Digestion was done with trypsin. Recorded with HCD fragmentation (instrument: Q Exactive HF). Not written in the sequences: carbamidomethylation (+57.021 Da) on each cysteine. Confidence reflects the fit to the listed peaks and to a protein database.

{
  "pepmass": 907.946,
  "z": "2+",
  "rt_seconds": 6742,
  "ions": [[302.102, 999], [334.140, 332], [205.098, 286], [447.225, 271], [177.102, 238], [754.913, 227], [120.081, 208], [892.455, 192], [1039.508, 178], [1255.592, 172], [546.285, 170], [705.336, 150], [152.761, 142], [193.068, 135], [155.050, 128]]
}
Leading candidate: GFEILTDFPKDYQEL, 0.90
PTMs: none | Calculated monoisotopic mass: 1813.8774 Da | Share of listed intensity explained: 53% | Source protein: Xaa-Pro dipeptidase (BSQ49_06850, A0A3Q8CYN7) | Protein's organism: Liquorilactobacillus hordei | Neutral mass: 1813.877 Da
Fragment assignments:
- imm. F, 120.081
- a(2)+, 177.102
- b(2)+, 205.098
- b(3)+, 334.140
- b(4)+, 447.225
- b(12)-NH3++, 705.336
- y(7)+, 892.455
- y(8)+, 1039.508
- y(10)+, 1255.592